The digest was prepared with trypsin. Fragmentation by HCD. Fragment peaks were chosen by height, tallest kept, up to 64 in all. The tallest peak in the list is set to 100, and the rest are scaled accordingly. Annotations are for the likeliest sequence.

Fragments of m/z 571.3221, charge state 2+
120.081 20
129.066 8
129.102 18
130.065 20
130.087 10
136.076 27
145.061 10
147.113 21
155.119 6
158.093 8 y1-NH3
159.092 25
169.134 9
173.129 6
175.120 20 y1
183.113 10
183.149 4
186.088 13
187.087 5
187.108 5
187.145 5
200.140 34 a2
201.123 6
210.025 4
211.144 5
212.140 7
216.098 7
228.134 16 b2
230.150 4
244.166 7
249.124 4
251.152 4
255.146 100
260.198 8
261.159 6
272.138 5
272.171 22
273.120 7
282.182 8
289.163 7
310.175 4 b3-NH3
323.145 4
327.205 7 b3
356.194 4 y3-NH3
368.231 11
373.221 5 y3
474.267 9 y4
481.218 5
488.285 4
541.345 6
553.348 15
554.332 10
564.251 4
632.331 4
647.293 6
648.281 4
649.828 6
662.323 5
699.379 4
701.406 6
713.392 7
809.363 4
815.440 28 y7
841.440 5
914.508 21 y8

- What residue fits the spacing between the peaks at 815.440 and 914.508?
  The two peaks differ by 99.068; this matches valine (V), residue mass 99.068.

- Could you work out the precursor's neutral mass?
  1140.630 Da, which is the difference m/z − 1.00728 multiplied by 2.

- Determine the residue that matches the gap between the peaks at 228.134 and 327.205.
  The difference is 99.071, which corresponds to valine (V), residue mass 99.068.

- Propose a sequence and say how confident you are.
  1) NLVNNITPTR | 99%

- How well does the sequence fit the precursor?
  Error +4.0 ppm vs. calculated m/z 571.3198.